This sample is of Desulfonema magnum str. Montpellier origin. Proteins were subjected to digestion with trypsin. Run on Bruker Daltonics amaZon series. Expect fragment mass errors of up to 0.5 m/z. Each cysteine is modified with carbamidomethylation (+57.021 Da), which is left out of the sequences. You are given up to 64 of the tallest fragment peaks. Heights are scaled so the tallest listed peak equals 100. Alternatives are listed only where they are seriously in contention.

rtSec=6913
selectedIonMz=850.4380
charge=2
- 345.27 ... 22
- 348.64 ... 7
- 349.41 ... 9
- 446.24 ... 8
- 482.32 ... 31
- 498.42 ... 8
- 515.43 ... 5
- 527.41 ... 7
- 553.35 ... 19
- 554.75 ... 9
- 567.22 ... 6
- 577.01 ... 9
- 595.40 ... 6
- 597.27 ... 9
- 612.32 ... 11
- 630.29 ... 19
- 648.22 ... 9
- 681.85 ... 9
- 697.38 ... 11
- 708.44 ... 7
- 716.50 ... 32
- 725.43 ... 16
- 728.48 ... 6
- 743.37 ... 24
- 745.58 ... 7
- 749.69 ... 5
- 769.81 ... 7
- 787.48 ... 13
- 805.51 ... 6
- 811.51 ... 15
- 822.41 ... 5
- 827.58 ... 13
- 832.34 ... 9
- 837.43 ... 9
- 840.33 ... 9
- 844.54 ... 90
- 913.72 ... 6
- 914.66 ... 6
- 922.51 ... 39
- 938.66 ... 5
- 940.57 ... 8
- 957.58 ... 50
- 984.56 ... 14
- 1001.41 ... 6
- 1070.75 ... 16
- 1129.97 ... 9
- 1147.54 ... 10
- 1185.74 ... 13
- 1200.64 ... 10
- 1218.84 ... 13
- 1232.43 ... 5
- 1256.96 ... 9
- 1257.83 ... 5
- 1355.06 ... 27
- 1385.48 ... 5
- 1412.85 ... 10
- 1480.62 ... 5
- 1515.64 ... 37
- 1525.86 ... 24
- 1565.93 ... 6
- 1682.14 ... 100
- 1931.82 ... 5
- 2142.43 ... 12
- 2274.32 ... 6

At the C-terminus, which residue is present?
Arginine, R.

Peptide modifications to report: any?
None.

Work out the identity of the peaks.
345.27: y_3 +GIR
482.32: y_4 +H
553.35: y_5 +A
716.50: y_6 +Y
787.48: y_7 +A
844.54: y_8 +G
957.58: y_9 +L
1070.75: y_10 +I
1185.74: y_11 +D
1256.96: y_12 +A
1515.64: y_14 +MQ
515.43: b_5
630.29: b_6 +D
743.37: b_7 +I
913.72: b_9 +LG
984.56: b_10 +A
1147.54: b_11 +Y
1218.84: b_12 +A
1412.85: b_14 +HG
1525.86: b_15 +I
827.58: y_8-NH3
940.57: y_9-NH3
749.69: y_14-H2O^2+
498.42: b_5-NH3
612.32: b_6-H2O
725.43: b_7-H2O
1200.64: b_12-H2O
1257.83: y_12 M+1

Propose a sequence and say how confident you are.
{"LAMQADILGAYAHGIR": "very high"}

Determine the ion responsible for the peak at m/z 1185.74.
The ion at m/z 1185.74 is y_11, corresponding to the last 11 residues (DILGAYAHGIR), charge 1+.

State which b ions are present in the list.
b5, b6, b7, b9, b10, b11, b12, b14 and b15.

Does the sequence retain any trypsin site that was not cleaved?
None were missed.

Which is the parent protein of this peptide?
Methylenetetrahydrofolate reductase (dnm_036670, A0A975BLZ9), residues 87 to 102.